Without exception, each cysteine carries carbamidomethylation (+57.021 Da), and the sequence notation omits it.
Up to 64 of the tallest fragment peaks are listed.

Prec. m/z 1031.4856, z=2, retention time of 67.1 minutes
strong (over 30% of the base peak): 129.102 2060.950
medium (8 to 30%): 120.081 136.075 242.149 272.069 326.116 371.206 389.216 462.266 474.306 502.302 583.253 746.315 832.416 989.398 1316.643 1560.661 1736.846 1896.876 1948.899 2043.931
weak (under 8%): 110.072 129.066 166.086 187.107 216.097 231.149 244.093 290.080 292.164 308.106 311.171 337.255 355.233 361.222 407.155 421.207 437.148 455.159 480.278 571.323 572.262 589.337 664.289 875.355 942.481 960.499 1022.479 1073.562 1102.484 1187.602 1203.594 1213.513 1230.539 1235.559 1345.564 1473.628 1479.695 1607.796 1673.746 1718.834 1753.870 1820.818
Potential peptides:
1. (+42.01)-AKFLSQDQINEYKECF | secure
Formula: C92H136N22O30S
Calculated monoisotopic mass: 2060.9513 Da
Mass error: +2.6 ppm
Matched intensity: 60%
Backbone bonds with an ion: 15 of 15
Protein: Calmodulin-like protein 4 (Calml4, Q91WQ9)
Organism: Mus musculus
Precursor neutral mass: 2060.957 Da
Residues the ladder does not order: none
Fragment assignments: 120.081 -> Imm-F | 136.075 -> Imm-Y | 166.086 -> y(1) | 216.097 -> internal SQ | 242.149 -> b(2) | 244.093 -> internal QD | 272.069 -> internal EC-H2O | 290.080 -> internal EC | 292.164 -> internal YK | 308.106 -> y(2)-H2O | 326.116 -> y(2) | 361.222 -> a(3) | 371.206 -> b(3)-H2O | 389.216 -> b(3) | 407.155 -> internal NEY | 421.207 -> internal EYK | 437.148 -> y(3)-H2O | 455.159 -> y(3) | 474.306 -> a(4) | 502.302 -> b(4) | 571.323 -> b(5)-H2O | 583.253 -> y(4) | 589.337 -> b(5) | 664.289 -> y(10)-H2O^2 | 746.315 -> y(5) | 832.416 -> b(7) | 875.355 -> y(6) | 989.398 -> y(7) | 1022.479 -> precursor-H2O^2 | 1073.562 -> b(9) | 1102.484 -> y(8) | 1187.602 -> b(10) | 1213.513 -> y(9)-NH3 | 1230.539 -> y(9) | 1316.643 -> b(11) | 1345.564 -> y(10) | 1473.628 -> y(11) | 1479.695 -> b(12) | 1560.661 -> y(12) | 1607.796 -> b(13) | 1673.746 -> y(13) | 1718.834 -> b(14)-H2O | 1736.846 -> b(14) | 1820.818 -> y(14) | 1896.876 -> b(15) | 1948.899 -> y(15)

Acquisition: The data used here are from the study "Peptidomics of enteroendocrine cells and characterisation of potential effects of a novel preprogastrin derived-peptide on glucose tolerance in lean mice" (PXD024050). The sample was taken from Mus musculus. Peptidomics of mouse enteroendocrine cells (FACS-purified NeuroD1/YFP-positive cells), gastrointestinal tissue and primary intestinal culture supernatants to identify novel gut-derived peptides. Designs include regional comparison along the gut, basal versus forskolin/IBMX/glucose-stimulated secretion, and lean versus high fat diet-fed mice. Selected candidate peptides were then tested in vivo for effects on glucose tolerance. The peptides were not produced by a protease digestion step. Acquisition instrument: Q Exactive.